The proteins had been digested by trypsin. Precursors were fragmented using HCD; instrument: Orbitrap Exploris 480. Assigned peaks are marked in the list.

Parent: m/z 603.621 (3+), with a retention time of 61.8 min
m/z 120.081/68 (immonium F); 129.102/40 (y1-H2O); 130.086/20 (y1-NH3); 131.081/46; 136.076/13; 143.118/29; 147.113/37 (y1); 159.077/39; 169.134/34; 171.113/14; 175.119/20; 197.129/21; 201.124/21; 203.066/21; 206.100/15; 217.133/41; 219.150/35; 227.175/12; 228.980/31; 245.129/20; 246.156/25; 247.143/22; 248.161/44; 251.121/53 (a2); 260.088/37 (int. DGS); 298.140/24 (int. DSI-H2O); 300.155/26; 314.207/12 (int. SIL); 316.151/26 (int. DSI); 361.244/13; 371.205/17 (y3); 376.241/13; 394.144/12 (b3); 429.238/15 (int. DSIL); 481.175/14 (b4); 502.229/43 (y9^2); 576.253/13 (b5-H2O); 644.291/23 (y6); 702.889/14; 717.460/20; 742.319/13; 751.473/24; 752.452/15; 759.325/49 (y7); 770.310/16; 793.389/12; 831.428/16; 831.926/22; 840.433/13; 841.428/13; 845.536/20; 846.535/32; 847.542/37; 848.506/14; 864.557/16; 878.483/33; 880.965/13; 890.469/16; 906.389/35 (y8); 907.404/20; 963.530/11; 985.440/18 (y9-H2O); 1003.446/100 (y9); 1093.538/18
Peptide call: MFDSILVPFDGSEHSK (99%)
Modifications: none; Explained intensity: 41%; Observed mass: 1807.841 Da; Residues whose order the peaks leave open: M1-D3, I5-V7, G11-E13, H14-S15